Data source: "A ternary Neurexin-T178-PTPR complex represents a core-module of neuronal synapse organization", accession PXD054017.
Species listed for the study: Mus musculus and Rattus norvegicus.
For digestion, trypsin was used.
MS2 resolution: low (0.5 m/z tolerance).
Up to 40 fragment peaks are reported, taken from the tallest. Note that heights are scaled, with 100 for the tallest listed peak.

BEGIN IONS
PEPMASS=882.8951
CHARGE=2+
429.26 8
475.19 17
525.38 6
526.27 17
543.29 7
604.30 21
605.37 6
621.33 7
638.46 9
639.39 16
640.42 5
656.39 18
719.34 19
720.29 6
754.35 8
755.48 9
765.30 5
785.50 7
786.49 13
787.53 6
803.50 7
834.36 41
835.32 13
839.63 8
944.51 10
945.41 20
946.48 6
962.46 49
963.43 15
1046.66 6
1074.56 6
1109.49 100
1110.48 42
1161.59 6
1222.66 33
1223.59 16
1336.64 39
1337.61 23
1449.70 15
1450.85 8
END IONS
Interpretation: SPMLNLFQDDEGGEGR
Est. probability: 0.99
PTMs: none
Precursor error: -1.6 ppm
Matched intensity: 93%
Bonds covered: 10 of 15
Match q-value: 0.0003
Fragment annotation:
b4	429.26
y5	475.19
b5-H2O	525.38
b5-NH3	526.27
b5	543.29
y6	604.30
y6 isotope	605.37
b6-H2O	638.46
b6-NH3	639.39
b6-NH3 isotope	640.42
b6	656.39
y7	719.34
y7 isotope	720.29
b7-H2O	785.50
b7-NH3	786.49
b7-NH3 isotope	787.53
b7	803.50
y8	834.36
y8 isotope	835.32
y15(2+)	839.63
y9-NH3	945.41
y9-NH3 isotope	946.48
y9	962.46
y9 isotope	963.43
b9	1046.66
y10	1109.49
y10 isotope	1110.48
b10	1161.59
y11	1222.66
y11 isotope	1223.59
y12	1336.64
y12 isotope	1337.61
y13	1449.70
y13 isotope	1450.85